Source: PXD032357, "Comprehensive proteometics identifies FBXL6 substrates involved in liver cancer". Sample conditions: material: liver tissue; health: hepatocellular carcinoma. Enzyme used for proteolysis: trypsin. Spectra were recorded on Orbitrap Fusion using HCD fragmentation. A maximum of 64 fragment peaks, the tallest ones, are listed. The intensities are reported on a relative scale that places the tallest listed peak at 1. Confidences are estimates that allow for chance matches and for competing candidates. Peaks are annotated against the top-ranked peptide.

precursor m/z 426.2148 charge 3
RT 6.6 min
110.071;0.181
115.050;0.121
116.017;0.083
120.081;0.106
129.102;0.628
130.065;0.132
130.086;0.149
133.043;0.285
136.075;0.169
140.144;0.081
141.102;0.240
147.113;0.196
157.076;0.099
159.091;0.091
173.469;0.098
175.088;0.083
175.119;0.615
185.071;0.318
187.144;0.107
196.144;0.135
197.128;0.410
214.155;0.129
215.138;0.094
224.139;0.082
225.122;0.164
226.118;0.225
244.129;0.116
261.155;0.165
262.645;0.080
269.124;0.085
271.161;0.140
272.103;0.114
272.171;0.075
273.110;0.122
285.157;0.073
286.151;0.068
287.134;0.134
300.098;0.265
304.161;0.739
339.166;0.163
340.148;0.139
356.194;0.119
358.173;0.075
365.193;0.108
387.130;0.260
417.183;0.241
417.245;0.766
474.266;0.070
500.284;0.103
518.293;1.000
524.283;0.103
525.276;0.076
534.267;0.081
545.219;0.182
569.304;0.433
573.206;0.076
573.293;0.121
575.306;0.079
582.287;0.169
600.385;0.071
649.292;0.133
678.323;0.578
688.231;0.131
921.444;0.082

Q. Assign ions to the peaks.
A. immonium C(cam) at 133.043 | y1+ at 175.119 | a2+ at 214.155 | b2-H2O+ at 224.139 | b2-NH3+ at 225.122 | y2-H2O+ at 286.151 | y2-NH3+ at 287.134 | y2+ at 304.161 | b3-H2O+ at 339.166 | b3-NH3+ at 340.148 | y3+ at 417.245 | y4-H2O+ at 500.284 | y4+ at 518.293 | b4-NH3+ at 582.287 | y5+ at 678.323

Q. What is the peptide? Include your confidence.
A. QLDK(+114.04)C(+57.02)TIER
Probability correct: 99%